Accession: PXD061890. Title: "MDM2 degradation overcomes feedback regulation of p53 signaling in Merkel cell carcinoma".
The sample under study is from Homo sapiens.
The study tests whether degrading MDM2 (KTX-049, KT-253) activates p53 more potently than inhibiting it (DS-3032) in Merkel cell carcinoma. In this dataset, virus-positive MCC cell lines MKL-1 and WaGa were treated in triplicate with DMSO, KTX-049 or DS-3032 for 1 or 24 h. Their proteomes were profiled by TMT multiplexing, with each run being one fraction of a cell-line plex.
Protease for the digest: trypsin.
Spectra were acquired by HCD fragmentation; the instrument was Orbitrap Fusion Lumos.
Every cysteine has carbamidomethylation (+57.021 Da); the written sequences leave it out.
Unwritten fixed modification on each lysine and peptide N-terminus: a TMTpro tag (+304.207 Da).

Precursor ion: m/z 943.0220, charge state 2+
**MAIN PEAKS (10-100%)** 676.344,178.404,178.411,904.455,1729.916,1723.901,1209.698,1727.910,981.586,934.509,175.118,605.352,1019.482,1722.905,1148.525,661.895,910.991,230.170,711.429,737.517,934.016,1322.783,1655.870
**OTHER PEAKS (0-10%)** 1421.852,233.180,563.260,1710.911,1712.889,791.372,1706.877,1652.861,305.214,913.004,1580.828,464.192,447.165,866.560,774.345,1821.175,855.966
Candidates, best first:
- KEDLDIVCER 99%
Mods: only the fixed ones; Theoretical neutral mass: 1884.0272 Da; Precursor error: +1.2 ppm; Intensity explained: 55%; Cleavages seen: 8 of 9; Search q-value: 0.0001; Protein match: DNA mismatch repair protein Mlh1 (MLH1, P40692); Position in protein: 70-79; Neutral mass: 1884.029 Da
Annotated peaks: 175.12 (y1) | 464.19 (y3) | 563.26 (y4) | 676.34 (y5) | 791.37 (y6) | 904.46 (y7) | 1019.48 (y8) | 1148.53 (y9) | 737.52 (b1) | 866.56 (b2) | 981.59 (b3) | 1209.70 (b5) | 605.35 (b5²⁺) | 1322.78 (b6) | 661.90 (b6²⁺) | 1421.85 (b7) | 711.43 (b7²⁺) | 1710.91 (b9) | 855.97 (b9²⁺) | 447.17 (y3-NH3) | 774.35 (y6-NH3) | 934.02 (prec-H2O²⁺) | 934.51 (prec-NH3²⁺) | 305.21 (tag ion)